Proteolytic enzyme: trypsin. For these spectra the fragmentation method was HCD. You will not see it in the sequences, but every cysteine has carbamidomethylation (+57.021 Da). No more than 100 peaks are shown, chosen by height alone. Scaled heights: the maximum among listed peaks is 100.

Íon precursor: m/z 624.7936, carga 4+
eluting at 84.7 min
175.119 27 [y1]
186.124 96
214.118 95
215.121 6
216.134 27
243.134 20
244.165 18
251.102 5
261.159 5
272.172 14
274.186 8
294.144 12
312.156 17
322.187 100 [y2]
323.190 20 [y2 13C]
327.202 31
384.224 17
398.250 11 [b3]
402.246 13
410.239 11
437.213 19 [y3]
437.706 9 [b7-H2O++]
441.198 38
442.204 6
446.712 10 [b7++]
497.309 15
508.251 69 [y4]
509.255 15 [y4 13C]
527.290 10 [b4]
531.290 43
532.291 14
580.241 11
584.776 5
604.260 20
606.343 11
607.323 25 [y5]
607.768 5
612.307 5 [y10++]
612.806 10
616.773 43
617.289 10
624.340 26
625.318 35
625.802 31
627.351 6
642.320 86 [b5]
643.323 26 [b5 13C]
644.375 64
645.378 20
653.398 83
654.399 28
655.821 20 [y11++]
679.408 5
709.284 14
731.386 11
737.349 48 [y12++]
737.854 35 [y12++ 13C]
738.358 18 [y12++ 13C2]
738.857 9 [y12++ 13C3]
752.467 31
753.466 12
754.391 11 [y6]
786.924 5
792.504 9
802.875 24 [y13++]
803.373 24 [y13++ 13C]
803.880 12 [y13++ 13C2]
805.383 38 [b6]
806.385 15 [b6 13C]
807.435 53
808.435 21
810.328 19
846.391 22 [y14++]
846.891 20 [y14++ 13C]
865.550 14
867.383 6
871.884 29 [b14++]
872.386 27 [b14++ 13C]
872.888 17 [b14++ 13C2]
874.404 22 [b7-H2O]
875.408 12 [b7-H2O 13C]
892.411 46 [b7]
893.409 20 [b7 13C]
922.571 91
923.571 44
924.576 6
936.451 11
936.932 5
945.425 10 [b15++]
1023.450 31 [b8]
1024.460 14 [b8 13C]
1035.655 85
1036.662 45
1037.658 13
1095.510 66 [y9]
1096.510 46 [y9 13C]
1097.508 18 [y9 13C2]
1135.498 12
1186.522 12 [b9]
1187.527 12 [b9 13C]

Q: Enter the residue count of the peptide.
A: 20 residues long.

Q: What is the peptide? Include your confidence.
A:
1. RLQEDYSMYSKPEDFVADFR, high

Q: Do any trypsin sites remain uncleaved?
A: 1 skipped, after R1.

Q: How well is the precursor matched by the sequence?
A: That is an error of +1.0 ppm, since the calculated m/z is 624.7930.

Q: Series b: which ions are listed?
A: b3, b4, b5, b6, b7, b8, b9, b14 and b15.

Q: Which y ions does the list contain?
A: y1, y2, y3, y4, y5, y6, y9, y10, y11, y12, y13 and y14.